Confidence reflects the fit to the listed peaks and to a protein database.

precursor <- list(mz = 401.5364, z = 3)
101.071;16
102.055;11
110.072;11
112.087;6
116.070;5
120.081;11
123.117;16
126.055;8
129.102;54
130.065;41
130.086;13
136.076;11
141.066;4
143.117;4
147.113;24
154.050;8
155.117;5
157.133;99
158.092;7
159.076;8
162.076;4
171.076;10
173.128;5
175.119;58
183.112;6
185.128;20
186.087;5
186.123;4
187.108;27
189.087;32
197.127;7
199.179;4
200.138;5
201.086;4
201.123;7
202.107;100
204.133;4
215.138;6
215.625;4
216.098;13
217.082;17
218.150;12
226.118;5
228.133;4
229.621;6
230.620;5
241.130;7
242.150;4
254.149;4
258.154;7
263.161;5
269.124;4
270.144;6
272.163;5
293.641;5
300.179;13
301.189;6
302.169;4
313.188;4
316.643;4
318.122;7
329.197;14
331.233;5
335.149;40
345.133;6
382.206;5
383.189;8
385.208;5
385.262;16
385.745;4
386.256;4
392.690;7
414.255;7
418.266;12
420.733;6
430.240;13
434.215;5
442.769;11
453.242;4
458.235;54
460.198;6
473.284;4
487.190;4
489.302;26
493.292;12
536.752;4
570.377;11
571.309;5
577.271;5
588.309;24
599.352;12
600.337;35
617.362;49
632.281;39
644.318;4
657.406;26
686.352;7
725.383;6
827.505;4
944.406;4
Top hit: TRAELDT[-18.0106]VC[+57.0215]R
Confidence: moderate
Alternatives: TRAELD[-18.0106]TVC[+57.0215]R - very weak
Interpreted peaks (first sequence): y1 at 175.119 | y2 at 335.149 | y3 at 434.215 | y5 at 632.281 | y5^2 at 316.643 | b2 at 258.154 | b3 at 329.197 | b4 at 458.235 | b4^2 at 229.621 | b5 at 571.309 | b6 at 686.352 | y1-17 at 158.092 | y2-17 at 318.122 | b2-17 at 241.130 | a4 at 430.240 | Imm-E at 102.055 | Imm-R-17 at 112.087

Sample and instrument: The sample material stems from Mus musculus. Sample details: genotype: wild type; material: intestine; extract: integral membrane fraction (carbonate-extracted); time: adult. Peptides were generated by digestion with trypsin.